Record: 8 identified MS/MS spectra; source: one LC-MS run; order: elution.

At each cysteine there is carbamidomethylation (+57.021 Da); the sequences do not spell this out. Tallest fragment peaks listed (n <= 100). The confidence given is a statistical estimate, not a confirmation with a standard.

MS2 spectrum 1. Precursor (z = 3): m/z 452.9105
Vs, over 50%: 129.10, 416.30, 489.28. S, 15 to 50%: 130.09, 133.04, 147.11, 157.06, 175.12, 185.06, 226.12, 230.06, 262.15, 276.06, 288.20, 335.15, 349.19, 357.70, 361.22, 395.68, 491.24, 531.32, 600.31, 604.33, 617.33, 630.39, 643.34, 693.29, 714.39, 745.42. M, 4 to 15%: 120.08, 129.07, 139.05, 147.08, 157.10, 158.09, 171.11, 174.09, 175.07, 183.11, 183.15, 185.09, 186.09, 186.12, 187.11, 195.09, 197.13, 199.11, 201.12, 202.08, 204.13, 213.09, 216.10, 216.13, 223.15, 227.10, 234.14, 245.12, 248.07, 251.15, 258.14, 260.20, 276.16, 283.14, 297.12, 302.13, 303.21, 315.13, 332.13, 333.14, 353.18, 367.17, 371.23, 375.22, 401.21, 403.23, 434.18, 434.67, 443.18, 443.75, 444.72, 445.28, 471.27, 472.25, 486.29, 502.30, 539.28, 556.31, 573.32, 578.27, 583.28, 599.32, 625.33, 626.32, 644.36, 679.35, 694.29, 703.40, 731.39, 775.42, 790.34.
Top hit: KLEGQSPQQVSR
Estimated confidence: very high
PTMs: none
Explained intensity: 27%
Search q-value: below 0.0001
Observed mass: 1355.710 Da
Residues whose order the peaks leave open: K1-E3, G4-Q5
What each peak is:
158.09 y1-NH3
175.12 y1
245.12 y2-NH3
262.15 y2
297.12 int EGQ-H2O
315.13 int EGQ
349.19 y6-NH3++
357.70 y6++
361.22 y3
371.23 b3
471.27 y4-H2O
472.25 y4-NH3
489.28 y4
539.28 b5-NH3
556.31 b5
599.32 y5-H2O
600.31 y5-NH3
617.33 y5
625.33 b6-H2O
626.32 b6-NH3
643.34 b6
714.39 y6

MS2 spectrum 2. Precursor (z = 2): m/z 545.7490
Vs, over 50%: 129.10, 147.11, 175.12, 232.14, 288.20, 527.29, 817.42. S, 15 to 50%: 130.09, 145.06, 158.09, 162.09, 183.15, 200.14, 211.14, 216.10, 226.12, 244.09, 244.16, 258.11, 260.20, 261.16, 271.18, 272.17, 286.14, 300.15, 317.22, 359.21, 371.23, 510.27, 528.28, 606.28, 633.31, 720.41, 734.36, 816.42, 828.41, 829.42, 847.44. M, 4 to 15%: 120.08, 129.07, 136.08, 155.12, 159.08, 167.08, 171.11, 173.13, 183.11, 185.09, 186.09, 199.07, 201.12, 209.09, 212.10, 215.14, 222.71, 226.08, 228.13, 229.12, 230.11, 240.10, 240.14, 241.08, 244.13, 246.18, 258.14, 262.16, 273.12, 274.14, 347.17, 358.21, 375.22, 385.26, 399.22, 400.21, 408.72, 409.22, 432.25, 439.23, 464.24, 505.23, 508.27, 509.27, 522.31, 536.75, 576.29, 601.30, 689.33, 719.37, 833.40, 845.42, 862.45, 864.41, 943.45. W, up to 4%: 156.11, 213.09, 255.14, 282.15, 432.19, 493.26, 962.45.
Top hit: QEGSGSLCPR
Estimated confidence: high
PTMs: only the fixed ones
Explained intensity: 12%
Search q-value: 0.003
Observed mass: 1089.483 Da
Residues whose order the peaks leave open: G3-S4, G5-C8
What each peak is:
158.09 y1-NH3
175.12 y1
230.11 a2
240.10 b2-H2O
241.08 b2-NH3
255.14 y2-NH3
258.11 b2
272.17 y2
536.75 parent-H2O++
689.33 y6
833.40 y8
962.45 y9
Probably co-isolated: NEITGHTYR, 2+, precursor 545.76. Ions: b2 244.09, y3 439.23, y4 576.29, y5 633.31, y6 734.36, y7 847.44

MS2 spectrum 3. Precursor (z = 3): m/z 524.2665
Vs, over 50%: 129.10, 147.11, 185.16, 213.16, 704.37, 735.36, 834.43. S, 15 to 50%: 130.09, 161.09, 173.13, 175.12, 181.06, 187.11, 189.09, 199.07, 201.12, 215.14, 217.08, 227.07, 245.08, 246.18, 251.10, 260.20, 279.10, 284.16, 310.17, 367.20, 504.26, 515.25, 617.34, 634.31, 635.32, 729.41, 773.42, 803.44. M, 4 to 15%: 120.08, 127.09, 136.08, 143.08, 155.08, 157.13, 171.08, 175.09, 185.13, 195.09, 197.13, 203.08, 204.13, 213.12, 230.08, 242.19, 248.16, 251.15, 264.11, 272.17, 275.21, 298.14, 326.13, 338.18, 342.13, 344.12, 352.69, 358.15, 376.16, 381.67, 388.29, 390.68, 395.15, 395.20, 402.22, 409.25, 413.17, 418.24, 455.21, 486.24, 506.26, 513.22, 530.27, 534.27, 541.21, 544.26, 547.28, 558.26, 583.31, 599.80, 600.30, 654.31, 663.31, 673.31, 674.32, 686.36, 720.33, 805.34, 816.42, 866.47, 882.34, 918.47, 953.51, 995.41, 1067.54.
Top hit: TSLAMNSHPEDLKK
Estimated confidence: very high
PTMs: none
Explained intensity: 27%
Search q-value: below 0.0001
Observed mass: 1569.778 Da
Residues whose order the peaks leave open: T1-S2, P9-D11
What each peak is:
129.10 y1-H2O
130.09 y1-NH3
147.11 y1
161.09 a2
171.08 b2-H2O
189.09 b2
275.21 y2
284.16 b3-H2O
342.13 int PED
388.29 y3
455.21 int PEDL
486.24 b5-H2O
534.27 y9++
583.31 int PEDLK
599.80 y10++
600.30 y10++ M+1
635.32 y11++
729.41 y6
866.47 y7
953.51 y8
1067.54 y9

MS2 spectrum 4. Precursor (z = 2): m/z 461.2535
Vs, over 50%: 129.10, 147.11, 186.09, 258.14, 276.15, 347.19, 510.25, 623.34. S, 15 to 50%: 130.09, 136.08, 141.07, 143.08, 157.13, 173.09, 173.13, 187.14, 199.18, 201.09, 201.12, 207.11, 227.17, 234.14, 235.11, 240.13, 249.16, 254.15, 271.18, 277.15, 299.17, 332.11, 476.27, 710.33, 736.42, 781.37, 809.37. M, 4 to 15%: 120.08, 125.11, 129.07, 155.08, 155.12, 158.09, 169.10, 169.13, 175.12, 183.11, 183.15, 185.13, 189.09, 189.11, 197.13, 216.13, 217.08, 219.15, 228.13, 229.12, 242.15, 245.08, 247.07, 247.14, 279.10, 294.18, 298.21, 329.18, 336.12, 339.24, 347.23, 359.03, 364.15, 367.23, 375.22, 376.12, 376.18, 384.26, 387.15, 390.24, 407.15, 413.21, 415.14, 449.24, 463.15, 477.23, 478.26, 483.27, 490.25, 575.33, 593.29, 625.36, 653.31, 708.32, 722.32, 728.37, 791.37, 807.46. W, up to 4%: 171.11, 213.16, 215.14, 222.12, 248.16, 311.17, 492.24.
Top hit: GGALLYAEK
Estimated confidence: very high
PTMs: none
Explained intensity: 61%
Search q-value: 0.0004
Observed mass: 920.492 Da
Residues whose order the peaks leave open: none
What each peak is:
129.07 int GA
129.10 y1-H2O
130.09 y1-NH3
136.08 Imm-Y
147.11 y1
157.13 int AL-CO
158.09 a3
173.09 int AE-CO
185.13 int AL
186.09 b3
199.18 int LL-CO
201.09 int AE
207.11 int YA-CO
227.17 int LL
235.11 int YA
242.15 int GAL
249.16 int LY-CO
258.14 y2-H2O
271.18 a4
276.15 y2
277.15 int LY
298.21 int ALL
299.17 b4
329.18 y3-H2O
347.19 y3
364.15 int YAE
390.24 int LLY
492.24 y4-H2O
510.25 y4
623.34 y5
736.42 y6
807.46 y7

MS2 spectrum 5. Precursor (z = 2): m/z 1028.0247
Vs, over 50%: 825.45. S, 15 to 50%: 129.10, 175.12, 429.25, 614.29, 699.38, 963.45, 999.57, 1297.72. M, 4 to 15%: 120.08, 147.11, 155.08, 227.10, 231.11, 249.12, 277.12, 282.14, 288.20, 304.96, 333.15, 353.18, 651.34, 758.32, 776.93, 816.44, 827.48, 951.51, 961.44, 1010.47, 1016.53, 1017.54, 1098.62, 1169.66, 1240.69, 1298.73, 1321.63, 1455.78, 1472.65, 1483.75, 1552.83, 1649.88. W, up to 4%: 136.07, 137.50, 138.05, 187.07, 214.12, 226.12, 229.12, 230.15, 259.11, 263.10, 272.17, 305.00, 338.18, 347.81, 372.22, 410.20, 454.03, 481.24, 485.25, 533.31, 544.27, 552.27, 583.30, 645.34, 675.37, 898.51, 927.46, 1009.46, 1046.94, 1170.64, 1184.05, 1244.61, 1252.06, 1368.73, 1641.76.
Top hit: EFEPPSAGAAVTAKPGQEIR
Estimated confidence: very high
PTMs: none
Explained intensity: 60%
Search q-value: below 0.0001
Observed mass: 2054.035 Da
Residues whose order the peaks leave open: E1-F2, P15-E18
What each peak is:
120.08 Imm-F
155.08 int PG
175.12 y1
227.10 int EP
249.12 a2
259.11 b2-H2O
277.12 b2
282.14 int PPS
288.20 y2
353.18 int PPSA
410.20 int PPSAG
481.24 int PPSAGA
699.38 y6
758.32 b7
776.93 y16++
816.44 y17-H2O++
825.45 y17++
827.48 y7
898.51 y8
999.57 y9
1098.62 y10
1169.66 y11
1240.69 y12
1297.72 y13
1368.73 y14
1455.78 y15
1552.83 y16
1649.88 y17

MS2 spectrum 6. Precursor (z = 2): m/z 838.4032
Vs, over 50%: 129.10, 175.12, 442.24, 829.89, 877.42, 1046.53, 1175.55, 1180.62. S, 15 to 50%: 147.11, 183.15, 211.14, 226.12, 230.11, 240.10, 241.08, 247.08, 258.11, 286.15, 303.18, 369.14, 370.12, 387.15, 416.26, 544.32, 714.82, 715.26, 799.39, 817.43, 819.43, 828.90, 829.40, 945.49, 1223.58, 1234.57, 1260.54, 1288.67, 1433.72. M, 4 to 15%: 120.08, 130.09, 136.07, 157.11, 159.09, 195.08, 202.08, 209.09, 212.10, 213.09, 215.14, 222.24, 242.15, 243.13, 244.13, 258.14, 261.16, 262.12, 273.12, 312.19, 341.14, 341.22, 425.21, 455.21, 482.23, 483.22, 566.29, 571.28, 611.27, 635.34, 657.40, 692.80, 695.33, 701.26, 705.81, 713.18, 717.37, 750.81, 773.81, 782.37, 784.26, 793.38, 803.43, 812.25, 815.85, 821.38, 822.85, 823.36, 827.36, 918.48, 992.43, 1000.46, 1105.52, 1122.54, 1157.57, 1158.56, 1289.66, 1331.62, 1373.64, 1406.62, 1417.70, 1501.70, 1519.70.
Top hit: RIGDELDSNMELQR
Estimated confidence: very high
PTMs: none
Explained intensity: 33%
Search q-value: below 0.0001
Observed mass: 1674.792 Da
Residues whose order the peaks leave open: G3-D4, S8-N9, M10-E11
What each peak is:
157.11 y1-H2O
175.12 y1
286.15 y2-NH3
303.18 y2
416.26 y3
425.21 b4-NH3
442.24 b4
571.28 b5
782.37 b7-NH3
799.39 b7
829.40 parent-H2O++
829.89 parent-NH3++
877.42 y7
992.43 y8
1000.46 b9
1105.52 y9
1234.57 y10
1260.54 b11
1373.64 b12
1406.62 y12
1501.70 b13
1519.70 y13
Probably co-isolated: QEELETQCIQLQR, 2+, precursor 837.91. Ions: b2 258.11, b3 387.15, y4 544.32, y5 657.40, y6 817.43, y7 945.49, y8 1046.53, y11 1417.70

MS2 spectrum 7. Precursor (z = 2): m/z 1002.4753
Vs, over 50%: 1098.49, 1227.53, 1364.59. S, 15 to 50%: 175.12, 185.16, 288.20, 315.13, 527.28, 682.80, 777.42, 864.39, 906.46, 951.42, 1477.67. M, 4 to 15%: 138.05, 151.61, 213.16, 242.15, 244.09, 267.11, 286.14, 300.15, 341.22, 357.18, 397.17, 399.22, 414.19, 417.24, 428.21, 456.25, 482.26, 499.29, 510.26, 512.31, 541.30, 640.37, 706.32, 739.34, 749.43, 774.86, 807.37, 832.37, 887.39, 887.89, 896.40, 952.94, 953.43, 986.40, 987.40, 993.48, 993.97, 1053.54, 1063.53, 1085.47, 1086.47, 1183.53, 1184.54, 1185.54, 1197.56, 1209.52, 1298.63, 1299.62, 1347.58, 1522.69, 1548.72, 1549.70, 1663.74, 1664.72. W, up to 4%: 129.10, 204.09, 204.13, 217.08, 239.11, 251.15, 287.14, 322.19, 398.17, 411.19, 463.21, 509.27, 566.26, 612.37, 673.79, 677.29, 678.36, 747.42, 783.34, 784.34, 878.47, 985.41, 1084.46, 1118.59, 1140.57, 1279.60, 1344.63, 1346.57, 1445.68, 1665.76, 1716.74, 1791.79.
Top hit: VLQDAIHEFSGTCEELR
Estimated confidence: very high
PTMs: only the fixed ones
Explained intensity: 79%
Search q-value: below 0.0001
Observed mass: 2002.936 Da
Residues whose order the peaks leave open: C13-E14
What each peak is:
175.12 y1
185.16 a2
213.16 b2
239.11 int HE-CO
242.15 int LQ
244.09 int QD
251.15 int IH
267.11 int HE
288.20 y2
300.15 int DAI
315.13 int QDA
322.19 int AIH
341.22 b3
357.18 int LQD
417.24 y3
428.21 int LQDA
456.25 b4
499.29 a5
509.27 b5-H2O
510.26 b5-NH3
527.28 b5
612.37 a6
640.37 b6
673.79 y11-H2O++
682.80 y11++
706.32 y5
739.34 y12++
749.43 a7
774.86 y13++
777.42 b7
807.37 y6
832.37 y14++
864.39 y7
878.47 a8
887.39 y15-H2O++
887.89 y15-NH3++
896.40 y15++
906.46 b8
951.42 y8
952.94 y16++
953.43 y16++ M+1
993.48 parent-H2O++
993.97 parent-NH3++
1053.54 b9
1098.49 y9
1140.57 b10
1209.52 y10-H2O
1227.53 y10
1298.63 b12
1299.62 b12 M+1
1346.57 y11-H2O
1347.58 y11-H2O M+1
1364.59 y11
1477.67 y12
1548.72 y13
1663.74 y14
1716.74 b15
1791.79 y15

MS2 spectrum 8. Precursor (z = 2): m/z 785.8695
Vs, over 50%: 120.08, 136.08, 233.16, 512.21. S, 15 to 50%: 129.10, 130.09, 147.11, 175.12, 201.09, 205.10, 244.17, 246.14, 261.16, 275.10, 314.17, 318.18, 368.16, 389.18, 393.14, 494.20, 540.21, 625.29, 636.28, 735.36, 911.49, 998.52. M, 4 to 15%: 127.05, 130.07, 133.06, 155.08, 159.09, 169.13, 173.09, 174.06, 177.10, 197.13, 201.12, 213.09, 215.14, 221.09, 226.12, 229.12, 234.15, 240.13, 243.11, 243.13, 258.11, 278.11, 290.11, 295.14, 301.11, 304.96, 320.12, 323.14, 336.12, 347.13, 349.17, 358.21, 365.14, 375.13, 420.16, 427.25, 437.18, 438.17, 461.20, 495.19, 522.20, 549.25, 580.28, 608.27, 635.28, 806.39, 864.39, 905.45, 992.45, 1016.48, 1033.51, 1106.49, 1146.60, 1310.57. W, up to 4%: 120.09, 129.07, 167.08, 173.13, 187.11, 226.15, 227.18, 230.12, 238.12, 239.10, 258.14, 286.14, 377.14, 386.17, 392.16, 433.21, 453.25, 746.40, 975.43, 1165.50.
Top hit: LFGFNQEVSAEDSK
Estimated confidence: very high
PTMs: none
Explained intensity: 31%
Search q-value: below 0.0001
Observed mass: 1569.724 Da
Residues whose order the peaks leave open: L1-F2, A10-E11
What each peak is:
120.08 Imm-F
129.10 y1-H2O
130.09 y1-NH3
147.11 y1
233.16 a2
234.15 y2
240.13 int VSA-H2O
258.14 int VSA
261.16 b2
318.18 b3
349.17 y3
549.25 y5
636.28 y6
735.36 y7
864.39 y8
975.43 y9-NH3
992.45 y9
1106.49 y10
1310.57 y12

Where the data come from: Organism(s): Mus musculus. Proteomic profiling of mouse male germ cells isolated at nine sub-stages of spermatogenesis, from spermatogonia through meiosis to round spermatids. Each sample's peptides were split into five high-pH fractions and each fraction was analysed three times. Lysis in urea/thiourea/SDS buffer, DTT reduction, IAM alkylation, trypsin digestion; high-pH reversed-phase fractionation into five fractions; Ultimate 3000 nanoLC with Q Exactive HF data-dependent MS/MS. The sample: material: male germ cells; time: round spermatids; fraction: fraction 1. The protease used was trypsin. Fragmentation was carried out by HCD, with Q Exactive HF as the instrument.